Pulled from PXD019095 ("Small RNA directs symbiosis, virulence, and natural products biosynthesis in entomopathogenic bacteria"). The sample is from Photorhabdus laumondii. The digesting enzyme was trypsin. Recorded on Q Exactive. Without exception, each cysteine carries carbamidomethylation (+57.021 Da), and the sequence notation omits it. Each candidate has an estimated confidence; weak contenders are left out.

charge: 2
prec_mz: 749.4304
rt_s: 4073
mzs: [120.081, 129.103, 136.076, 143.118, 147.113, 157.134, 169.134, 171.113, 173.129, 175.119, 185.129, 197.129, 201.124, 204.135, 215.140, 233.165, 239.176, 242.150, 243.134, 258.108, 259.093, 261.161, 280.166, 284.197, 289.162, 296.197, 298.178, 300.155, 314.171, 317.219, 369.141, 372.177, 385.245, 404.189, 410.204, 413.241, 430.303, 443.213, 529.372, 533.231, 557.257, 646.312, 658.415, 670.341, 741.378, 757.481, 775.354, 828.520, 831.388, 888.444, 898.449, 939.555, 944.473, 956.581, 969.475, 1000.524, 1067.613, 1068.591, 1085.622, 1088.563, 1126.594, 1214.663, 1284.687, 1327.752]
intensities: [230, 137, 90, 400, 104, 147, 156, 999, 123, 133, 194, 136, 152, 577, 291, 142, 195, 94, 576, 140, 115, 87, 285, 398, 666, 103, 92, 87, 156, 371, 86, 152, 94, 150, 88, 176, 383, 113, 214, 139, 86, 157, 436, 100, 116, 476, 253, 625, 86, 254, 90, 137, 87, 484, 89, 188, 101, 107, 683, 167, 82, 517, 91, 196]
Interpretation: VALEEQAVEVLLGK [very high, 99%]
Mods: none | Mass error: +0.8 ppm | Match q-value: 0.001 | Protein: Trigger factor (tig, Q7N0L2) | Position in protein: 401-414 | Protein's organism: Photorhabdus laumondii | Termini: one end was not made by the enzyme
Annotation: 129.103 -> y1-H2O, 143.118 -> a2, 147.113 -> y1, 157.134 -> int. AL-CO, 171.113 -> b2, 185.129 -> int. AL, 204.135 -> y2, 215.140 -> int. LE-CO, 243.134 -> int. LE, 258.108 -> int. EQ, 259.093 -> int. EE, 284.197 -> b3, 300.155 -> int. AVE, 314.171 -> int. ALE, 317.219 -> y3, 372.177 -> int. LEE, 385.245 -> a4, 413.241 -> b4, 430.303 -> y4, 443.213 -> int. ALEE, 529.372 -> y5, 658.415 -> y6, 670.341 -> b6, 741.378 -> b7, 757.481 -> y7, 828.520 -> y8, 939.555 -> y9-NH3, 956.581 -> y9, 1067.613 -> y10-H2O, 1085.622 -> y10, 1214.663 -> y11, 1327.752 -> y12